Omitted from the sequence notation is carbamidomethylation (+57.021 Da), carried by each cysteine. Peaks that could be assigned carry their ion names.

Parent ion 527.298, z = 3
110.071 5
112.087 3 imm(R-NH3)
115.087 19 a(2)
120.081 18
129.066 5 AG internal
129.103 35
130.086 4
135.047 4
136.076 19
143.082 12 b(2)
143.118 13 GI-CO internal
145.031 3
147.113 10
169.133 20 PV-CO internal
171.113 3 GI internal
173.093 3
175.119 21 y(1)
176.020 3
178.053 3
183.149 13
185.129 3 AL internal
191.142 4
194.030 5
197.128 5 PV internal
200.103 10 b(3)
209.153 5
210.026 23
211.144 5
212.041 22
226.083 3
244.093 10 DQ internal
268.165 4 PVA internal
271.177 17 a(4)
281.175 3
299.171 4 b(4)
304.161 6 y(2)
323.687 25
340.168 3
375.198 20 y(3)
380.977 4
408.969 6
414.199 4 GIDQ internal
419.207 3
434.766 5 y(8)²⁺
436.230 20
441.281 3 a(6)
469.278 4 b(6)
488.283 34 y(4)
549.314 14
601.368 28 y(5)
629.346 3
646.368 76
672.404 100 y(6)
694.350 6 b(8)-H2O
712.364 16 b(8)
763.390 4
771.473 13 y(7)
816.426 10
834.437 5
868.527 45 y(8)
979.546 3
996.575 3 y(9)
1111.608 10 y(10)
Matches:
* AAGVGIDQPVALLAER 99%
Chemical formula: C69H118N20O22
Explained intensity: 55%
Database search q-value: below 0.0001
Protein: PvdL (pvdL, Q9I157)
Residues: 3757-3772
Species: Pseudomonas aeruginosa
Observed mass: 1578.872 Da
Likely also present: VKLYQDSVPLFNR (3+, m/z 526.96): y(3) 436.230, y(4) 549.314, y(5) 646.368, b(7) 834.437

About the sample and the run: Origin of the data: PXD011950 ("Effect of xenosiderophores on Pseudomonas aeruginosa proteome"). Species: Pseudomonas aeruginosa PAO1. The digestion used trypsin. The measurements were made on Q Exactive.